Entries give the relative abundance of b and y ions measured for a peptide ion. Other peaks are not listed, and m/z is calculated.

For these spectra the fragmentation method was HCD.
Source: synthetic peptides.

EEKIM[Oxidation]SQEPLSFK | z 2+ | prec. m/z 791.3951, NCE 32
147.113 29 y1
259.092 8 b2
294.181 40 y2
381.213 61 y3
387.187 13 b3
494.297 5 y4
500.271 36 b4
591.350 100 y5
647.307 9 b5
662.352 42 y11²⁺
720.393 19 y6
726.874 9 y12²⁺
734.339 5 b6
848.451 10 y7
862.398 6 b7
935.483 50 y8
991.440 13 b8
1082.519 57 y9
1195.603 31 y10
1201.577 4 b10
1288.609 4 b11
1323.698 3 y11

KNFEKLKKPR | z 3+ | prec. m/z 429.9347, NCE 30
175.119 8 y1
243.145 2 b2
264.684 7 y4²⁺
272.172 18 y2
321.227 8 y5²⁺
380.721 2 b6²⁺
385.274 14 y6²⁺
400.267 25 y3
444.769 2 b7²⁺
449.795 9 y7²⁺
519.256 3 b4
523.329 34 y8²⁺
528.362 27 y4
580.351 100 y9²⁺
641.446 17 y5
647.351 5 b5
760.435 4 b6
769.541 6 y6
888.530 2 b7
898.583 5 y7

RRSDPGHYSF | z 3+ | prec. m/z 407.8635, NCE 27
166.086 14 y1
253.118 15 y2
258.138 75 b4²⁺
313.210 1 b2
335.175 5 b6²⁺
403.704 100 b7²⁺
485.236 16 b8²⁺
515.268 14 b4
528.752 8 b9²⁺
553.241 1 y4
669.343 1 b6
707.315 9 y6

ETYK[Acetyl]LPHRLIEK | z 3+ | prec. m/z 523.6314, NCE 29
147.113 10 y1
231.098 2 b2
276.155 6 y2
329.716 3 y5²⁺
389.239 2 y3
398.245 15 y6²⁺
446.772 100 y7²⁺
503.314 70 y8²⁺
588.367 61 y9²⁺
658.425 2 y5
669.898 57 y10²⁺
711.891 2 b11²⁺
720.422 8 y11²⁺
795.484 4 y6
892.536 18 y7
1005.620 3 y8

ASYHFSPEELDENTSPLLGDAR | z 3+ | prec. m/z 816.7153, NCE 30
175.119 3 y1
246.156 28 y2
371.216 17 y7²⁺
414.732 2 y8²⁺
418.204 32 y4
459.199 10 b4
460.201 2 b8²⁺
524.722 12 b9²⁺
531.289 22 y5
606.267 14 b5
638.778 3 b11²⁺
644.373 11 y6
693.299 27 b6
741.425 100 y7
810.844 5 b14²⁺
828.457 41 y8
919.394 11 b8
929.505 19 y9
1043.548 18 y10
1048.437 30 b9
1161.521 13 b10
1172.591 3 y11
1276.548 10 b11
1287.618 3 y12
1405.591 8 b12
1519.634 3 b13

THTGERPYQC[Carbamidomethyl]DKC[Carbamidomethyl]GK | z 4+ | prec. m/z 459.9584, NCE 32
147.113 8 y1
204.134 8 y2
239.114 71 b2
246.634 5 y4²⁺
304.147 3 y5²⁺
340.162 6 b3
341.667 4 b6²⁺
364.165 25 y3
384.162 5 y6²⁺
385.836 3 y9³⁺
390.193 2 b7²⁺
437.869 2 y10³⁺
448.192 2 y7²⁺
471.725 9 b8²⁺
480.883 2 y11³⁺
492.260 14 y4
499.891 22 y12³⁺
526.226 2 b5
529.723 3 y8²⁺
533.573 100 y13³⁺
535.754 7 b9²⁺
564.240 9 b14³⁺
578.250 15 y9²⁺
579.259 14 y14³⁺
607.287 14 y5
656.300 4 y10²⁺
673.283 4 b11²⁺
720.822 9 y11²⁺
749.332 30 y12²⁺
767.317 16 y6
799.856 4 y13²⁺
895.376 2 y7
1058.439 1 y8

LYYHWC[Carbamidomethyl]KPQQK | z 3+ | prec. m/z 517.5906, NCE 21
277.155 15 b2
487.747 7 y7²⁺
500.283 11 y4
526.245 6 b7²⁺
556.277 17 y8²⁺
637.809 100 y9²⁺
638.800 17 b9²⁺
702.830 2 b10²⁺
719.340 43 y10²⁺
974.488 2 y7

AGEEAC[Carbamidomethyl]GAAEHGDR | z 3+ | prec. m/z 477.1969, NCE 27
129.066 27 b2
175.119 8 y1
242.617 4 y4²⁺
258.108 20 b3
290.146 2 y2
307.138 2 y5²⁺
342.657 10 y6²⁺
347.167 12 y3
378.175 8 y7²⁺
387.151 11 b4
406.686 56 y8²⁺
458.188 3 b5
484.226 19 y4
486.701 89 y9²⁺
522.220 100 y10²⁺
586.741 66 y11²⁺
613.269 12 y5
618.219 1 b6
651.262 22 y12²⁺
675.240 1 b7
679.773 51 y13²⁺
684.306 19 y6
755.343 6 y7
812.365 24 y8
972.395 6 y9
1043.432 3 y10